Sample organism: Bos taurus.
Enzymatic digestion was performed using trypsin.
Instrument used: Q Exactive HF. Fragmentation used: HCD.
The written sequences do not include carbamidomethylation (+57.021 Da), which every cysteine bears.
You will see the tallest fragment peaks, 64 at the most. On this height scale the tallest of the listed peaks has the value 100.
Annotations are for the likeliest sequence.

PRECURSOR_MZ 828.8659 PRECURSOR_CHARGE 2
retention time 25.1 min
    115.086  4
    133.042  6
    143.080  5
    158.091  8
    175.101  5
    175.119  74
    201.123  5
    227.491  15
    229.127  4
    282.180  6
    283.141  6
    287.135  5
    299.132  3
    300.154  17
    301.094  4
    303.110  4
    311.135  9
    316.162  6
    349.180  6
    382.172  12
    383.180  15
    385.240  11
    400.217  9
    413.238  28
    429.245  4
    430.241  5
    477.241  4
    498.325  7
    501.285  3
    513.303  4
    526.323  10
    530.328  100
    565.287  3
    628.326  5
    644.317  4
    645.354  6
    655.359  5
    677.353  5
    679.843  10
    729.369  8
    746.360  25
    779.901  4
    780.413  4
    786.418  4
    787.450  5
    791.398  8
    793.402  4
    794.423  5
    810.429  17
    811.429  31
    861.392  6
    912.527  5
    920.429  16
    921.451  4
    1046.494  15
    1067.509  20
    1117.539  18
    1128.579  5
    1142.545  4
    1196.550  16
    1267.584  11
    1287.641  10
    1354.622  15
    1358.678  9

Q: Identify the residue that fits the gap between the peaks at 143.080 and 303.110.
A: For a gap of 160.030, the match is cysteine (C) with carbamidomethylation, with residue mass 160.031.

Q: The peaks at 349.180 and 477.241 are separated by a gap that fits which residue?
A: A residue mass of 128.059, that of glutamine (Q), matches the observed gap of 128.061.

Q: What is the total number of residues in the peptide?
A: 15 residues.

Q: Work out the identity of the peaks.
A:
175.119  y1
349.180  y3
477.241  y4
677.353  y6
791.398  y7
920.429  y8
1067.509  y9
1196.550  y10
1267.584  y11
1354.622  y12
143.080  b2
303.110  b3
158.091  y1-NH3
115.086  a2
133.042  immonium C(cam)

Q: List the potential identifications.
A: AACSAEFENSLQSSR
Posterior probability: 0.99